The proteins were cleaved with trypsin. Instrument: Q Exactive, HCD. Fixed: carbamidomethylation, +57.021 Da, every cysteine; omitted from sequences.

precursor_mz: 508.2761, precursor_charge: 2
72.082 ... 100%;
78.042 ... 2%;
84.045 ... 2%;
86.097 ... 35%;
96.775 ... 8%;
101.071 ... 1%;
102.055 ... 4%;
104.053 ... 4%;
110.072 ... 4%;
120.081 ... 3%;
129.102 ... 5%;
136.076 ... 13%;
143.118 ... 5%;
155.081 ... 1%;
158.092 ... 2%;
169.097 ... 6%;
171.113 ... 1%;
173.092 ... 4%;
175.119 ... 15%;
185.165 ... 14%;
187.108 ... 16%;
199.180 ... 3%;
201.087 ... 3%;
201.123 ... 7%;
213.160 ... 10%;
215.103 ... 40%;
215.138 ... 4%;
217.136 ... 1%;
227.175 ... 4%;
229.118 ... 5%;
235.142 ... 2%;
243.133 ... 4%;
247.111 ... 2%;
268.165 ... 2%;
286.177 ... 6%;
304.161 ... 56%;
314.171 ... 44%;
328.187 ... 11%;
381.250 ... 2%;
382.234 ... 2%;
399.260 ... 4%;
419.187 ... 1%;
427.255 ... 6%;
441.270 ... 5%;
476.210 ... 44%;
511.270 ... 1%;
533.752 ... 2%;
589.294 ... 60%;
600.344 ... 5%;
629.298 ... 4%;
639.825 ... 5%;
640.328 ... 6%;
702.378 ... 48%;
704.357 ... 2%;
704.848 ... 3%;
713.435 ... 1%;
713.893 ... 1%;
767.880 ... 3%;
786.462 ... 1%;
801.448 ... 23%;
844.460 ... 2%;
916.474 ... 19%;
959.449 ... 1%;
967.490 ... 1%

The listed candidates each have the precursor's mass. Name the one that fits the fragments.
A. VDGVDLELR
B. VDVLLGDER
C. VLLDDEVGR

(B)
Looking at matched b and y ions, we get 4 for A, 11 for B and 4 for C.

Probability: 0.99
Peaks accounted for:
72.082 V immonium
84.045 E-H2O immonium
86.097 L/I immonium
102.055 E immonium
143.118 LG-CO internal
158.092 y1-NH3
171.113 LG internal
175.119 y1
185.165 VL-CO internal
187.108 a2
199.180 LL-CO internal
213.160 VL internal
215.103 b2
227.175 LL internal
286.177 a3
304.161 y2
314.171 b3
328.187 DVL internal
399.260 a4
419.187 y3
427.255 b4
441.270 DVLL internal
476.210 y4
589.294 y5
702.378 y6
801.448 y7
916.474 y8